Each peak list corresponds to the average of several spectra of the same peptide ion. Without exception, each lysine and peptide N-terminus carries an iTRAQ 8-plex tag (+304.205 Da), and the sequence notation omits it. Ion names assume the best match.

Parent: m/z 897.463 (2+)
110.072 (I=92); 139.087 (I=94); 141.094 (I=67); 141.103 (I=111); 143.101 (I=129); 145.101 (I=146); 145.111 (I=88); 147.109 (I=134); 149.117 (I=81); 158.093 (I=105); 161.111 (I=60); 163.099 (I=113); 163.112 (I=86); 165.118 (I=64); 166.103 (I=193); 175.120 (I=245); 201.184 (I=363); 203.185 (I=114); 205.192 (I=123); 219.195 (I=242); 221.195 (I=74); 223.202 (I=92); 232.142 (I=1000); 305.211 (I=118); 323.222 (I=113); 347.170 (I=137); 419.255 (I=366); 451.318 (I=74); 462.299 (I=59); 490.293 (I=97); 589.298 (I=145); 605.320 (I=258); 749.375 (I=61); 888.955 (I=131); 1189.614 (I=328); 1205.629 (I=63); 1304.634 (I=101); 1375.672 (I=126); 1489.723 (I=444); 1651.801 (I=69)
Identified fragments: 158.093 (y1-NH3), 175.120 (y1), 232.142 (y2), 305.211 (cleaved tag), 347.170 (y3), 419.255 (b1), 462.299 (a2), 490.293 (b2), 589.298 (y5), 605.320 (b3), 749.375 (b5), 888.955 (prec-NH3++), 1189.614 (y11), 1205.629 (b9), 1304.634 (y12), 1375.672 (y13)
Peptide matches:
* NADGSLTLELEDGR: 99%
PTMs: only the fixed ones; Formula: C67[13C]7H124N21[15N]O29

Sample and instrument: Taxonomy: Escherichia coli. Precursor fragmentation: HCD.